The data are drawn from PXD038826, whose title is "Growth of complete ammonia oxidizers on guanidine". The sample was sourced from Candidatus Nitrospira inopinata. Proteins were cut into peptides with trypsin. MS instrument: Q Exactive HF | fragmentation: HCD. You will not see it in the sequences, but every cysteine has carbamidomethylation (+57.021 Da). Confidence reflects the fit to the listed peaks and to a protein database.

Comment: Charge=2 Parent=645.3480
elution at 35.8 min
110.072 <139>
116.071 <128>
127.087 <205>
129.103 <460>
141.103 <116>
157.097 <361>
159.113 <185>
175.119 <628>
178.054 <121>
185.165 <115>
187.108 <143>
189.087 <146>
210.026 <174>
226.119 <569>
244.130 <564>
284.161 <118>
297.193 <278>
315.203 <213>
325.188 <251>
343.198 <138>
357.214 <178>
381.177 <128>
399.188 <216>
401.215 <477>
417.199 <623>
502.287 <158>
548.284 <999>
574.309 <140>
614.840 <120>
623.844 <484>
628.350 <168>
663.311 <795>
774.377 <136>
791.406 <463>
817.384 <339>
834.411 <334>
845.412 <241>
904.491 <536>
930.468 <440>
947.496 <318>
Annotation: 175.119 = y1 +R | 401.215 = y3 +PE | 548.284 = y4 +F | 663.311 = y5 +D | 834.411 = y6 +K(+43.01) | 947.496 = y7 +L | 157.097 = b2 +VG | 244.130 = b3 +S | 343.198 = b4 +V | 817.384 = y6-NH3 | 930.468 = y7-NH3 | 226.119 = b3-H2O | 325.188 = b4-H2O | 129.103 = a2 | 315.203 = a4 | 159.113 = internal SV-CO | 187.108 = internal SV | 357.214 = internal GSVL
Interpretation: VGSVLK(+43.01)DFPER (prob. 90%)
PTMs: carbamylation on K6
Formula: C57H92N16O18
Monoisotopic mass: 1288.6776 Da
Share of listed intensity explained: 60%
Measured neutral mass: 1288.681 Da
Order not shown by the fragments: V1-G2, P9-E10